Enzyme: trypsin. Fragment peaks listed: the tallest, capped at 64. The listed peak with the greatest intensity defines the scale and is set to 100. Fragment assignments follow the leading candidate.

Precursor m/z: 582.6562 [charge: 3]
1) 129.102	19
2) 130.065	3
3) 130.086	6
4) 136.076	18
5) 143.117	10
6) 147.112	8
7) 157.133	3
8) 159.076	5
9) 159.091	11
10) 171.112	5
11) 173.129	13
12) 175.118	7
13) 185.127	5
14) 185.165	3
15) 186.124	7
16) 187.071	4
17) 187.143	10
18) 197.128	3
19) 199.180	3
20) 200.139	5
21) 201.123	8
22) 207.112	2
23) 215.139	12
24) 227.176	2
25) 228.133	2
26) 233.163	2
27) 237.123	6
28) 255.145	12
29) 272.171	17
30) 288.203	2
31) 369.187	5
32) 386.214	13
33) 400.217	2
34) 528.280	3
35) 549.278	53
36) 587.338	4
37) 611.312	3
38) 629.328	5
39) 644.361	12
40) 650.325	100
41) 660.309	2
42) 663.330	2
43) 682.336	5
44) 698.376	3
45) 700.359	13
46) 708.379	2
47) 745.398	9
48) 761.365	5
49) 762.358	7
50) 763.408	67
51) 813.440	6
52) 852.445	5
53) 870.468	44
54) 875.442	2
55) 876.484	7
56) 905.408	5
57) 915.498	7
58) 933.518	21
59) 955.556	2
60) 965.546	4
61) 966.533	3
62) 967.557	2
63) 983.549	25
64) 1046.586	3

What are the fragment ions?
136.076  Y immonium
143.117  internal-LG-CO
157.133  internal-AL-CO
171.112  internal-LG
175.118  y1
185.127  internal-AL
186.124  b2
187.143  internal-LT-CO
197.128  internal-LT-H2O
199.180  internal-IL-CO
200.139  internal-VQ-CO
215.139  internal-LT
227.176  internal-IL
228.133  internal-VQ
255.145  y2-NH3
272.171  y2
369.187  y3-NH3
386.214  y3
400.217  b4
528.280  b5
549.278  y4
611.312  b6-H2O
629.328  b6
650.325  y5
700.359  b7
745.398  y6-H2O
763.408  y6
813.440  b8
852.445  b9-H2O
870.468  b9
876.484  y7
915.498  y8-H2O
933.518  y8
955.556  a10
965.546  b10-H2O
966.533  b10-NH3
983.549  b10
1046.586  y9

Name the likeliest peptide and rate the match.
GKDVQTALGILTYNPR
Posterior probability: 0.98

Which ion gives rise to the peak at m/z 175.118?
The peak at m/z 175.118 is assigned to y1, which represents the last residue (R), charge 1+.